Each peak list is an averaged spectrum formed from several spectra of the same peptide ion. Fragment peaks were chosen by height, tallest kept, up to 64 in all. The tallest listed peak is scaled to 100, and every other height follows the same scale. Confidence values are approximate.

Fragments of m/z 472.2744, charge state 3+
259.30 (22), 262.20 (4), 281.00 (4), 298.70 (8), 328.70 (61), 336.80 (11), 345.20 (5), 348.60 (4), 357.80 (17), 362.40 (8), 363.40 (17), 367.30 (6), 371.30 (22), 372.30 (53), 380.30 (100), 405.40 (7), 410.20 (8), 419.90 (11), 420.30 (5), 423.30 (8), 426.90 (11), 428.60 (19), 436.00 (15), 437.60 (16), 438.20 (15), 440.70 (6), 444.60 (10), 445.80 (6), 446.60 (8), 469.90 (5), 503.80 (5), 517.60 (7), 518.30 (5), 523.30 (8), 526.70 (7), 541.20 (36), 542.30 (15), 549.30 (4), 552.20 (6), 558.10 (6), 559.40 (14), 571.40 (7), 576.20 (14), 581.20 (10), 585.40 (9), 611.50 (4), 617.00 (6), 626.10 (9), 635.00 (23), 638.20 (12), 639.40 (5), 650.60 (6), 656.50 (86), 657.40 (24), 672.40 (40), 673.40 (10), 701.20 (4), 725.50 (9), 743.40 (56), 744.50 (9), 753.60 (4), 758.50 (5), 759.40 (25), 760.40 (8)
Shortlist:
1. RPLSSMSPTIVVK (0.99)
Modifications: none | Calculated monoisotopic mass: 1413.8014 Da | Explained intensity: 65% | Cleavages seen: 8 of 12 | Source protein: Glutathione hydrolase proenzyme (ggt, P18956) | Residues: 459-471 | Protein's organism: Escherichia coli | Order taken from the database: R1-L3, T9-I10
Peak identities:
328.70  y(6)^2
336.80  b(6)^2
345.20  y(3)
367.30  b(3)
371.30  b(7)-18^2
372.30  y(7)^2
380.30  b(7)^2
419.90  b(8)-18^2
523.30  b(5)-18
541.20  b(5)
542.30  b(5) M+1
559.40  y(5)
585.40  b(11)^2
635.00  b(12)^2
656.50  y(6)
657.40  y(6) M+1
672.40  b(6)
673.40  b(6) M+1
725.50  y(7)-18
743.40  y(7)
744.50  y(7) M+1
759.40  b(7)
760.40  b(7) M+1

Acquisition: The material is from Escherichia coli. MS2 fragmentation method: CID. Fragments were measured at unit resolution, so match them within 0.5 m/z.